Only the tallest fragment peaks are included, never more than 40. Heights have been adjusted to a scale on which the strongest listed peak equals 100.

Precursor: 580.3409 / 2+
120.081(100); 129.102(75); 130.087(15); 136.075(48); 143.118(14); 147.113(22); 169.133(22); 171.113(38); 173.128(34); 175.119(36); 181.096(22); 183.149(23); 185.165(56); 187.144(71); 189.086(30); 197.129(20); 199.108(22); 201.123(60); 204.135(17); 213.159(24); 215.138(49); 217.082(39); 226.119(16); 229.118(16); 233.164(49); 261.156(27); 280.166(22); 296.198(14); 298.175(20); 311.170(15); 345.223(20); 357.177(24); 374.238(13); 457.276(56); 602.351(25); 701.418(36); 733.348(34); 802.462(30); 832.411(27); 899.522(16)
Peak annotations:
ion	m/z
y_1+ +K	147.113
y_3+ +QV	374.238
y_5+ +VE	602.351
y_6+ +V	701.418
y_7+ +T	802.462
y_8+ +P	899.522
b_2+ +FI	261.156
y_1-H2O+	129.102
y_1-NH3+	130.087
a_2+	233.164
PTV-H2O internal	280.166
PTV internal	298.175
VEQ internal	357.177
Imm-F	120.081
Proposed sequence: FIPTVVEQVK
Probability: 99%
Other candidates: none in contention
Modifications: none | Chemical formula: C55H90N12O15 | Monoisotopic mass: 1158.6649 Da | Intensity explained: 37% | Bond coverage: 6 of 9 | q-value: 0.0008 | Order not fixed by the main ion series: F1-I2, V6-E7, Q8-V9

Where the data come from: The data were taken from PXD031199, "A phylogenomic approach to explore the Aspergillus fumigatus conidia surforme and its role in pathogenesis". Recorded for this sample: material: conidial surface peptides (trypsin shaving); medium: potato dextrose agar. enzyme=trypsin. What were the spectra measured on? Q Exactive HF.